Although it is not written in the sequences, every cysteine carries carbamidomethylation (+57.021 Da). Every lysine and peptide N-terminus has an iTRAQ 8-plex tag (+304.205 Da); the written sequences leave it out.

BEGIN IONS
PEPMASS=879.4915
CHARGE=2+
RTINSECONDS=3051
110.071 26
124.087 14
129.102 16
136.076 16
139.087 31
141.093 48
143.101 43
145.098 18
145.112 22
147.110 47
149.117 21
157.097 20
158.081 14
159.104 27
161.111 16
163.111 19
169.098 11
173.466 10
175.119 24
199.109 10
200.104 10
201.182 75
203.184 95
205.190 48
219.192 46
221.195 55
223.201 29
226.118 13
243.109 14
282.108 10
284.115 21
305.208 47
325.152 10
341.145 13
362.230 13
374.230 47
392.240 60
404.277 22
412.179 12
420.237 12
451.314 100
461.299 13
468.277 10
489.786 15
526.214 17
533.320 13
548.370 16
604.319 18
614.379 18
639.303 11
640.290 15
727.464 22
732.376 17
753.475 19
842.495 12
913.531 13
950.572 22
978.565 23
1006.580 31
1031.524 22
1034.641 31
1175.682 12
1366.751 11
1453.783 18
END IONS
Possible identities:
  SPDQLADLYK, 99%
PTMs: only the fixed ones; Elemental formula: C65[13C]14H128N18[15N]2O24; Theoretical neutral mass: 1756.9821 Da; Backbone bonds with an ion: 8 of 9; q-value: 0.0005; Precursor neutral mass: 1756.968 Da; Peptide ends: one end was not made by the enzyme
Assigned peaks:
136.076  imm. Y
341.145  internal PDQ
392.240  b1
451.314  y1
461.299  a2
604.319  b3
614.379  y2
640.290  internal PDQLAD
727.464  y3
732.376  b4
842.495  y4
913.531  y5
1031.524  b7
1366.751  y9

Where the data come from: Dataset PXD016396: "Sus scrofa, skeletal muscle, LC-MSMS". The material is from Sus scrofa domesticus. enzyme=trypsin. The mass spectrometer used was Orbitrap Fusion, with HCD as the fragmentation method.